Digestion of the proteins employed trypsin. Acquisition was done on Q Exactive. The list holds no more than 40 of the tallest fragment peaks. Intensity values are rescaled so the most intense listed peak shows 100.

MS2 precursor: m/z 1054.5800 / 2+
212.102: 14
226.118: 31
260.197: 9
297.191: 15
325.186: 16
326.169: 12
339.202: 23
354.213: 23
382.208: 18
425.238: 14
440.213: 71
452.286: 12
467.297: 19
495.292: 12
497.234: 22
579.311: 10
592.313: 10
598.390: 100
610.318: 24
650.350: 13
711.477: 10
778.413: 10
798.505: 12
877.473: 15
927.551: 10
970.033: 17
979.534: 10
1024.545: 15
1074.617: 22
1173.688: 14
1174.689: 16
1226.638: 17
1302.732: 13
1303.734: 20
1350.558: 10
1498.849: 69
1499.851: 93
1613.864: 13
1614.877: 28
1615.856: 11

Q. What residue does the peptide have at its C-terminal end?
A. Lysine (K).

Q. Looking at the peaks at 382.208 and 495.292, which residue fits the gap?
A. For a gap of 113.084, the match is leucine or isoleucine (L/I), with residue mass 113.084.

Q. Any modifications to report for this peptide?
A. No modifications to list.

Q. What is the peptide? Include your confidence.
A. LGPGGLDPVEVFESLPQILK, near certain, 99%

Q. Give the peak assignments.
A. 598.390 = y5; 1499.851 = y13 M+1; 440.213 = PGGLD internal; 1498.849 = y13; 610.318 = b7; 354.213 = a5; 339.202 = LPQ internal; 1074.617 = y9; 1303.734 = y11 M+1; 467.297 = a6; 382.208 = b5; 1174.689 = y10 M+1; 325.186 = b4; 297.191 = a4; 212.102 = GPG internal; 1173.688 = y10; 425.238 = LDPV internal; 1613.864 = y14; 1302.732 = y11; 452.286 = LPQI internal; 326.169 = LDP internal; 495.292 = b6; 798.505 = y7; 927.551 = y8; 711.477 = y6; 592.313 = b7-18; 260.197 = y2

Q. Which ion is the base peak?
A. m/z 598.390 is assigned as y5, that is, the last 5 residues (PQILK), charge 1+.

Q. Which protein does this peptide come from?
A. Hsp90 chaperone protein kinase-targeting subunit (MEDL_10004, A0A8S3QKN7), residues 292 to 311 (not unique: other genes encoding it, 1).

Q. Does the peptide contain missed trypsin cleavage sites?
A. There are none.